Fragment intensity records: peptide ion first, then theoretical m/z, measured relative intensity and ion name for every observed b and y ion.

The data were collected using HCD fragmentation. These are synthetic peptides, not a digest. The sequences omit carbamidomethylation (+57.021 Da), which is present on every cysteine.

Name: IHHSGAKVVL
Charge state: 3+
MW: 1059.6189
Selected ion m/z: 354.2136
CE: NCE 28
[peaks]
132.102 : 999 <y1>
194.608 : 92 <b3²⁺>
231.170 : 475 <y2>
238.124 : 42 <b4²⁺>
251.150 : 792 <b2>
266.635 : 54 <b5²⁺>
302.154 : 37 <b6²⁺>
330.239 : 18 <y3>
366.201 : 555 <b7²⁺>
388.209 : 594 <b3>
405.745 : 302 <y8²⁺>
415.735 : 621 <b8²⁺>
458.334 : 75 <y4>
465.269 : 308 <b9²⁺>
474.275 : 649 <y9²⁺>
475.241 : 37 <b4>
529.371 : 46 <y5>
532.263 : 79 <b5>
586.392 : 93 <y6>
603.300 : 471 <b6>
673.424 : 189 <y7>
731.395 : 307 <b7>
810.483 : 89 <y8>
830.463 : 69 <b8>

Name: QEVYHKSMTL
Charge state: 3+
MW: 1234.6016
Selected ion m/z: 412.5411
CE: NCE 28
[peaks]
132.102 : 999 <y1>
233.150 : 401 <y2>
258.108 : 89 <b2>
358.692 : 156 <y6²⁺>
440.223 : 317 <y7²⁺>
489.758 : 183 <y8²⁺>
502.237 : 148 <b8²⁺>
552.761 : 78 <b9²⁺>
554.279 : 90 <y9²⁺>
579.317 : 250 <y5>
716.376 : 207 <y6>
879.439 : 79 <y7>

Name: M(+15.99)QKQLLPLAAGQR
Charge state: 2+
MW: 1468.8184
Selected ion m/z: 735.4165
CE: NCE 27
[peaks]
175.119 : 34 <y1>
276.101 : 239 <b2>
360.199 : 44 <y3>
404.196 : 171 <b3>
431.236 : 54 <y4>
502.273 : 56 <y5>
532.255 : 135 <b4>
597.870 : 316 <y11²⁺>
615.357 : 26 <y6>
645.339 : 146 <b5>
712.410 : 999 <y7>
758.423 : 247 <b6>
825.494 : 340 <y8>
938.578 : 315 <y9>
1066.637 : 472 <y10>
1110.634 : 34 <b10>
1194.732 : 136 <y11>

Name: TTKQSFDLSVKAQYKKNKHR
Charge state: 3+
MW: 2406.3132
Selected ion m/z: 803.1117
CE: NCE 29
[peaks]
175.119 : 109 <y1>
203.103 : 95 <b2>
312.178 : 85 <y2>
331.198 : 99 <b3>
405.756 : 11 <y6²⁺>
440.273 : 29 <y3>
459.256 : 220 <b4>
487.288 : 21 <y7²⁺>
546.288 : 53 <b5>
551.317 : 19 <y8²⁺>
554.316 : 71 <y4>
586.836 : 67 <y9²⁺>
650.883 : 99 <y10²⁺>
653.854 : 16 <b12²⁺>
682.411 : 107 <y5>
700.418 : 43 <y11²⁺>
743.934 : 111 <y12²⁺>
800.476 : 257 <y13²⁺>
808.384 : 39 <b7>
810.506 : 91 <y6>
857.989 : 208 <y14²⁺>
863.462 : 16 <b15²⁺>
921.468 : 18 <b8>
927.510 : 22 <b16²⁺>
931.523 : 345 <y15²⁺>
973.569 : 83 <y7>
975.039 : 999 <y16²⁺>
1039.069 : 761 <y17²⁺>
1048.579 : 28 <b18²⁺>
1101.628 : 64 <y8>
1103.116 : 258 <y18²⁺>
1107.568 : 22 <b10>
1117.108 : 16 <b19²⁺>
1172.665 : 117 <y9>
1300.760 : 52 <y10>
1399.828 : 12 <y11>

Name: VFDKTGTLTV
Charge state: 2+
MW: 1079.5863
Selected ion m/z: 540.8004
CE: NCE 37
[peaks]
118.086 : 710 <y1>
219.134 : 999 <y2>
247.144 : 347 <b2>
332.218 : 19 <y3>
362.171 : 133 <b3>
375.195 : 11 <b7²⁺>
482.261 : 60 <b9²⁺>
490.266 : 78 <b4>
491.266 : 10 <y9²⁺>
591.314 : 109 <b5>
648.335 : 50 <b6>
719.430 : 78 <y7>
749.383 : 165 <b7>
834.457 : 288 <y8>
862.467 : 100 <b8>
963.515 : 68 <b9>
981.525 : 107 <y9>

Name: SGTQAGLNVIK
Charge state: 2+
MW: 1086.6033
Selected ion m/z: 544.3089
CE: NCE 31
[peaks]
145.061 : 100 <b2>
147.113 : 743 <y1>
246.108 : 120 <b3>
260.197 : 292 <y2>
322.211 : 80 <y6²⁺>
374.167 : 72 <b4>
445.204 : 82 <b5>
472.282 : 195 <y9²⁺>
473.308 : 135 <y4>
643.414 : 910 <y6>
714.451 : 999 <y7>
828.421 : 66 <b9>
842.509 : 132 <y8>

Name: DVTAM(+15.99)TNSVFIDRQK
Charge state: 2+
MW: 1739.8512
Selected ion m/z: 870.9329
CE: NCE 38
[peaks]
215.103 : 779 <b2>
316.150 : 357 <b3>
387.187 : 110 <b4>
431.272 : 725 <y3>
546.299 : 340 <y4>
659.383 : 340 <y5>
713.361 : 105 <y12²⁺>
806.452 : 999 <y6>
905.520 : 390 <y7>
992.552 : 528 <y8>
1106.595 : 621 <y9>
1207.643 : 839 <y10>
1354.678 : 88 <y11>

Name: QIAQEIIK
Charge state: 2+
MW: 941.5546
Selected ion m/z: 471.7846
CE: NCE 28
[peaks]
147.113 : 388 <y1>
242.150 : 92 <b2>
260.197 : 247 <y2>
313.187 : 77 <b3>
315.695 : 48 <y5²⁺>
351.213 : 211 <y6²⁺>
373.281 : 115 <y3>
407.755 : 14 <y7²⁺>
502.324 : 356 <y4>
570.288 : 10 <b5>
630.382 : 260 <y5>
683.372 : 16 <b6>
701.419 : 999 <y6>
796.456 : 9 <b7>
814.503 : 58 <y7>